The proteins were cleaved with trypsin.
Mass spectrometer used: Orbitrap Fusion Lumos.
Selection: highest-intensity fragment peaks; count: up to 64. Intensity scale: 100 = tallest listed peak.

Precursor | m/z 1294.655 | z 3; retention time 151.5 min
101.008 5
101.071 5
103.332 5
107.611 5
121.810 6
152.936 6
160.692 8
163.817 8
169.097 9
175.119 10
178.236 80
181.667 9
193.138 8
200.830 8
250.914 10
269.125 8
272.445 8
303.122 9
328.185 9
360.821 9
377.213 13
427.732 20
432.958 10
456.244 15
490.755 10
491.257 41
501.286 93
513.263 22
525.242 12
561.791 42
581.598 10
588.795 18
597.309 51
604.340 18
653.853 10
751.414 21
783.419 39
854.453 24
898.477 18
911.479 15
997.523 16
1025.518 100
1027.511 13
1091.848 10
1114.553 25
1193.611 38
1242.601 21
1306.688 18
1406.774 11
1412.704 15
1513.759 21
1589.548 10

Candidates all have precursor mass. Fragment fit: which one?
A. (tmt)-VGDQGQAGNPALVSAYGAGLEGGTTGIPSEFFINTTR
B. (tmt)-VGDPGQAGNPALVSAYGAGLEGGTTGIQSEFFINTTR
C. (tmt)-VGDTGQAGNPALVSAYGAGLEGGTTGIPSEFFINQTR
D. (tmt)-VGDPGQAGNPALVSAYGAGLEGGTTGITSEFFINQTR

B - (tmt)-VGDPGQAGNPALVSAYGAGLEGGTTGIQSEFFINTTR.

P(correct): 99%
Peak assignments: {"b9": 1025.52, "b3": 501.29, "y4": 491.26, "b6": 783.42, "b11": 1193.61, "y9": 1114.55, "b7": 854.45, "y13": 1513.76, "y6": 751.41, "y10": 1242.60, "b12": 1306.69, "y5": 604.34, "y7": 898.48, "a9": 997.52, "y12": 1412.70, "b8": 911.48, "y3": 377.21, "y8": 1027.51, "internal PGQAGN": 525.24, "y1": 175.12, "internal PA": 169.10, "internal GNP": 269.13, "Imm-Q": 101.07}